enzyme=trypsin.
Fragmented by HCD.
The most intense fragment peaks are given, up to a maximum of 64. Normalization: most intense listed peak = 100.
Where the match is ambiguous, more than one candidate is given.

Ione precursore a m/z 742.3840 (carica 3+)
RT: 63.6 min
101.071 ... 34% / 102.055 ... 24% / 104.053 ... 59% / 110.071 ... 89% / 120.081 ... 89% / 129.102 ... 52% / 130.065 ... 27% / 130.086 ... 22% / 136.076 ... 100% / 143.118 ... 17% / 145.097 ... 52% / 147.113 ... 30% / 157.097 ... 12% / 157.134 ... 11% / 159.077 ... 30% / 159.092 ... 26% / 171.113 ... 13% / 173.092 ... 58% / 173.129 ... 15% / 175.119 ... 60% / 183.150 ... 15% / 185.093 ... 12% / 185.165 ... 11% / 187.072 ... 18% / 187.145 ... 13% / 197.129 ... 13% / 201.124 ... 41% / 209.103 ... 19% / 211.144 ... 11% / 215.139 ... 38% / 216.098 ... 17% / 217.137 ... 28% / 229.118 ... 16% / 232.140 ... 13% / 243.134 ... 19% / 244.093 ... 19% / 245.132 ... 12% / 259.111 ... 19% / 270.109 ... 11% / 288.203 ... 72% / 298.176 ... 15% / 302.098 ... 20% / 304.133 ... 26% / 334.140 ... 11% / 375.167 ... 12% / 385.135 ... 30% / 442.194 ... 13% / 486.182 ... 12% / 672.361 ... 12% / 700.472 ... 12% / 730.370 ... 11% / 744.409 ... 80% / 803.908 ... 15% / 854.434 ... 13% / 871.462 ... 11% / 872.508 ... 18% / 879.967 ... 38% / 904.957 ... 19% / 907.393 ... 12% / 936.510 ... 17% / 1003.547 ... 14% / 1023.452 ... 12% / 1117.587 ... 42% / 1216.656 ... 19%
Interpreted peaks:
- y1 +R, 175.119
- y2 +L, 288.203
- y6, 744.409
- y7 +K, 872.508
- y8 +M, 1003.547
- y9 +N, 1117.587
- y10 +V, 1216.656
- y12++ +NE, 730.370
- y13++ +F, 803.908
- y14++ +T, 854.434
- y15++ +T, 904.957
- b2 +TA, 173.092
- b3 +M, 304.133
- a2, 145.097
- Imm-E, 102.055
- Imm-M, 104.053
- Imm-F, 120.081
Suggested sequence: TAMLTTFNEVNMKPIMDLR - 90%
Theoretical neutral mass: 2224.1054 Da
Error: +11.1 ppm
Share of listed intensity explained: 39%
Bonds covered: 13 of 18
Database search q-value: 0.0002
Peptide ends: one end was not made by the enzyme
Residues the ladder does not order: T1-A2, N8-E9, P14-D17